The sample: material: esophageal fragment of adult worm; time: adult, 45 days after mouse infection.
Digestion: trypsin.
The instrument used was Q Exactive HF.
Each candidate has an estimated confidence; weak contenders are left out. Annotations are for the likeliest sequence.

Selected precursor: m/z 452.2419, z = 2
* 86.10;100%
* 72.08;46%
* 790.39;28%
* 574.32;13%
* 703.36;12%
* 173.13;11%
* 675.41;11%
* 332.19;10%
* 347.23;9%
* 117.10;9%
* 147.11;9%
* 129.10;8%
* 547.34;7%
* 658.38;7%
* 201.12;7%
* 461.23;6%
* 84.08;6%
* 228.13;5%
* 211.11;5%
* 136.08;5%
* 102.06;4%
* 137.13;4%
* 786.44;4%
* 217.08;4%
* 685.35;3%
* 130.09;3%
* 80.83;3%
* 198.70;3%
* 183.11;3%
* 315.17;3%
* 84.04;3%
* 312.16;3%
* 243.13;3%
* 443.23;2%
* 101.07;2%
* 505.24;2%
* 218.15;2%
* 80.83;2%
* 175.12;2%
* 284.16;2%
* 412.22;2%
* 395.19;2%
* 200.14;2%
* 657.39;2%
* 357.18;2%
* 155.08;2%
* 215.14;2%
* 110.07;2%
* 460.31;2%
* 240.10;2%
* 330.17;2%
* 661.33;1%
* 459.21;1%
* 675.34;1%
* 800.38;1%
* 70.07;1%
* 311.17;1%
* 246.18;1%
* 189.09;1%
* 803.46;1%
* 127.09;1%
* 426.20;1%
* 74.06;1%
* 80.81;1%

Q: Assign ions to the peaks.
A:
147.11,y1
218.15,y2
332.19,y3
461.23,y4
574.32,y5
703.36,y6
790.39,y7
201.12,b2
330.17,b3
129.10,y1-H2O
130.09,y1-NH3
200.14,y2-H2O
315.17,y3-NH3
443.23,y4-H2O
685.35,y6-H2O
183.11,b2-H2O
312.16,b3-H2O
173.13,a2
189.09,internal SE-CO
215.14,internal EL-CO
217.08,internal SE
243.13,internal EL
357.18,internal LEN
459.21,internal SELE
84.04,imm E-H2O
84.08,imm K-NH3
86.10,imm L/I
102.06,imm E

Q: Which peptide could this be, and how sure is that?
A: ISELENAK
Confidence: 0.99
Further peaks fit a co-eluting peptide: VQQSITVK/2 at m/z 451.77, with b2 228.13, y2 246.18, y3 347.23, y4 460.31, y5 547.34, y6 675.41, y7 803.46